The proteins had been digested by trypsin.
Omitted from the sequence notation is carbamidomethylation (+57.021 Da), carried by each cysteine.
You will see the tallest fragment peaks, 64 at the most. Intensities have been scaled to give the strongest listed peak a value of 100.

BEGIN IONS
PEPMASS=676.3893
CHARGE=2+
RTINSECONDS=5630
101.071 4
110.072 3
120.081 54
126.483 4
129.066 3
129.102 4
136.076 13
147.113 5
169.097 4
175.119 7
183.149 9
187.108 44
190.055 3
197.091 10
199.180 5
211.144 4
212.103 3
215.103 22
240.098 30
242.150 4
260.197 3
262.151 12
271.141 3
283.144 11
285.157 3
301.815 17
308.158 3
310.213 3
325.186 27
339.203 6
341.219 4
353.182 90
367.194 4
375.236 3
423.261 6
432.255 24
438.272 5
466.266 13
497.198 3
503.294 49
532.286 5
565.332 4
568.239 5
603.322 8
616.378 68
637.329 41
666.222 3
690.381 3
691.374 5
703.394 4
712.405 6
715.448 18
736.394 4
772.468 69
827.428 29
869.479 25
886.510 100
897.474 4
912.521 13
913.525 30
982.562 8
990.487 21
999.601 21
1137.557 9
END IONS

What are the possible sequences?
(-17.03)-QQLLNGVIAGLSR
Match confidence: almost certain, 99%

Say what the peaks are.
y1 = 175.119, y2 = 262.151, y3 = 375.236, y4 = 432.255, y5 = 503.294, y6 = 616.378, y7 = 715.448, y8 = 772.468, y9 = 886.510, y10 = 999.601, b2 = 240.098, b3 = 353.182, b4 = 466.266, b6 = 637.329, b7 = 736.394, y9-17 = 869.479, y10-17 = 982.562, a2 = 212.103, a3 = 325.186, a4 = 438.272, internal AG = 129.066, internal QL = 242.150, internal NGV = 271.141, internal LNG = 285.157, internal LLN = 341.219, immonium Q = 101.071

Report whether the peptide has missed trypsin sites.
None.

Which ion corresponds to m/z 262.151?
m/z 262.151 is labelled y2, which refers to the last 2 residues (SR), charge 1+.

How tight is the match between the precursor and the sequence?
+1.6 ppm, based on a calculated m/z of 676.3883.